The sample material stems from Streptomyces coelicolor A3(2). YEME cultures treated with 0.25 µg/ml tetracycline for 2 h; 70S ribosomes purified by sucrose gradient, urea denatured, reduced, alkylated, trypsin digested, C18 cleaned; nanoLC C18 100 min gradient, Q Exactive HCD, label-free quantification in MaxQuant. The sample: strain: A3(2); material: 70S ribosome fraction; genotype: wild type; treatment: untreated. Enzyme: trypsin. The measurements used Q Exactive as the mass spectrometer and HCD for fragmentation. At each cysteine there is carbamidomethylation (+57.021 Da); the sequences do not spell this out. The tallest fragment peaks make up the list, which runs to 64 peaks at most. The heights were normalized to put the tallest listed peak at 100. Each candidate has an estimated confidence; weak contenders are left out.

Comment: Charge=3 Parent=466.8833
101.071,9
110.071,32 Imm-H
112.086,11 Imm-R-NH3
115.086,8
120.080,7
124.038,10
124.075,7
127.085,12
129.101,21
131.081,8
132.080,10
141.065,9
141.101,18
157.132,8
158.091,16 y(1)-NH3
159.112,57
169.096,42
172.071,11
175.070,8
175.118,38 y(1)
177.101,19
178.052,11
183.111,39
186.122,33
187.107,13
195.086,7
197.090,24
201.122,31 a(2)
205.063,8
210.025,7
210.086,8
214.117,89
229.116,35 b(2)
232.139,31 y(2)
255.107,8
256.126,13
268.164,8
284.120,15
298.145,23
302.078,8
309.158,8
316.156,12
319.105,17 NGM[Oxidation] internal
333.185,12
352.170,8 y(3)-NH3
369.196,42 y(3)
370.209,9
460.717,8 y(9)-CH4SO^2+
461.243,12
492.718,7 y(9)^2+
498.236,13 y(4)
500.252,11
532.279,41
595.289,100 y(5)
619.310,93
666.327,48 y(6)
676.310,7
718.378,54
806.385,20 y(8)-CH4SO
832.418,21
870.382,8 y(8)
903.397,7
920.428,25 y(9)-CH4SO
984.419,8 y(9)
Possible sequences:
1) LDSVNGM[Oxidation]APEHGR | confident
Chemical formula: C56H91N19O21S; Calculated monoisotopic mass: 1397.6358 Da; Explained intensity: 37%; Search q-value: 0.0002; Source protein: Transcription termination factor Rho (rho, Q8CJR6); Protein's organism: Streptomyces coelicolor; Measured neutral mass: 1397.628 Da; Residues the ladder does not order: L1-D2, S3-V4, G6-M7